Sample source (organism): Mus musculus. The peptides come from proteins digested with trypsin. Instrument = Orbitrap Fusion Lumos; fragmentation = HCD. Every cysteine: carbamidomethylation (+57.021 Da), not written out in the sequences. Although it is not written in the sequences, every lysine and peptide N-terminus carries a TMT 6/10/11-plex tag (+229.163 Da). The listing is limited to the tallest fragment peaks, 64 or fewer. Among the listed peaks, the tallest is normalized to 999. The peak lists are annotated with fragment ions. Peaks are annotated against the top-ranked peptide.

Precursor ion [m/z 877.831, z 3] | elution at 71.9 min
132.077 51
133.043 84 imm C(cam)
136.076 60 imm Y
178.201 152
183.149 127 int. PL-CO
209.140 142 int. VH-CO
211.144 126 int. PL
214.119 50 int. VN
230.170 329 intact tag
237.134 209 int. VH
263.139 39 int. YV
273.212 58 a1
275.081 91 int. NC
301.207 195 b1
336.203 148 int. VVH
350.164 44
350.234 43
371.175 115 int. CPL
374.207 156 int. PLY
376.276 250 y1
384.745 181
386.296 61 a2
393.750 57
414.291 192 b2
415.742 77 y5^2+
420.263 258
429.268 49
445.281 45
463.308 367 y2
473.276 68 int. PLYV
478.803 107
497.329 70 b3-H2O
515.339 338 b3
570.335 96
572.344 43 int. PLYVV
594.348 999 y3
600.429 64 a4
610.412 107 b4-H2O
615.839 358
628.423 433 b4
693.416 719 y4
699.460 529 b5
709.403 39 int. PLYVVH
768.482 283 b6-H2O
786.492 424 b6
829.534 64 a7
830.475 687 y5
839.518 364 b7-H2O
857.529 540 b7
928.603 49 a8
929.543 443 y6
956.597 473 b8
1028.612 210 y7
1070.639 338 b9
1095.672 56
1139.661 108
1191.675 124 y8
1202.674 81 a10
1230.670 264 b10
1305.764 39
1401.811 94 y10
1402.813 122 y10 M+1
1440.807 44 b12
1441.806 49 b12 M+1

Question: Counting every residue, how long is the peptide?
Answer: Length: 20 residues.

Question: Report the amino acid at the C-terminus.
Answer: Lysine, symbol K.

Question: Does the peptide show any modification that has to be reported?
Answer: No, nothing to report.

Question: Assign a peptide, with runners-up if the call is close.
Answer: AITIASAVNCPLYVVHVMSK
Probability correct: 99%
Other candidates: none

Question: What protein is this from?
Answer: Dihydropyrimidinase (Dpys, Q9EQF5), residues 233 to 252.